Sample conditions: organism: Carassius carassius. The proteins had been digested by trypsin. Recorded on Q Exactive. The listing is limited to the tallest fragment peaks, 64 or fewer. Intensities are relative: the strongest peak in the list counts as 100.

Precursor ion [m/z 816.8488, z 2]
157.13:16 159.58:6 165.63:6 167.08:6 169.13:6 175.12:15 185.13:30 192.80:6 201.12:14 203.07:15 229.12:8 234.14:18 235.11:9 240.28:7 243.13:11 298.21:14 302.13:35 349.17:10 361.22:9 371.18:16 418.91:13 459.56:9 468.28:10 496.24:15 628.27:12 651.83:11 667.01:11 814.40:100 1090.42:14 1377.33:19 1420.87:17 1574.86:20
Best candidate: SDVLEFTDDDFDSK
Certainty: 0.90
Modified residues: none
Precursor mass error: -0.5 ppm
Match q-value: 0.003
Order taken from the database: S1-D2, L4-D10, S13-K14
Annotation: 203.07 = b2 | 234.14 = y2 | 302.13 = b3 | 349.17 = y3 | 496.24 = y4